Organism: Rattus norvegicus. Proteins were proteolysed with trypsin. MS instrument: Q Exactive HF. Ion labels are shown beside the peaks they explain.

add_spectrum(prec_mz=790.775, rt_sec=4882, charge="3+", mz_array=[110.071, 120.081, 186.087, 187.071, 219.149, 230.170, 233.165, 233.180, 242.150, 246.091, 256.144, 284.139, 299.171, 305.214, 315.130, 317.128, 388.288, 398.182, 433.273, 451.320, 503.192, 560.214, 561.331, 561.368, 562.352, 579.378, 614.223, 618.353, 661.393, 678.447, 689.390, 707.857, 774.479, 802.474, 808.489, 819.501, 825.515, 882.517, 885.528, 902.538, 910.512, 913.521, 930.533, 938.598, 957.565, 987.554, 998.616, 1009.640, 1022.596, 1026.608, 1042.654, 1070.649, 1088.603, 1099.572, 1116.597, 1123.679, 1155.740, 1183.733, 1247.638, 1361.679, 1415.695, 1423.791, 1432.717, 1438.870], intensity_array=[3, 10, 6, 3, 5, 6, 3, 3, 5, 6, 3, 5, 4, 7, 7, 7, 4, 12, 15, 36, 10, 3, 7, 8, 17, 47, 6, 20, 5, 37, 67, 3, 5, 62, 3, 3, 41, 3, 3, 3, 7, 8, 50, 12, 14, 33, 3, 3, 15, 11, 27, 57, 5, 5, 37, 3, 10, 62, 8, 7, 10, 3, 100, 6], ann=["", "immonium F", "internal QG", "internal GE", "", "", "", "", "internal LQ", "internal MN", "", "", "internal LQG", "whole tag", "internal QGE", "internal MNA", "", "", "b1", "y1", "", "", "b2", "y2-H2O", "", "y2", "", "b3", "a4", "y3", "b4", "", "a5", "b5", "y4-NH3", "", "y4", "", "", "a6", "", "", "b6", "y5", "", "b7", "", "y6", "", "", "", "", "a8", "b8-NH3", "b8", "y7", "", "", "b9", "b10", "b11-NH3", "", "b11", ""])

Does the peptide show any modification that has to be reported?
Yes, it has a TMTpro tag on the N-terminus and a TMTpro tag on K16.

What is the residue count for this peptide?
The peptide has 16 residues.

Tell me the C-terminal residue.
Lysine [K].

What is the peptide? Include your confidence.
(+304.21)-QQGALQGEMNALFVQK(+304.21) (0.99)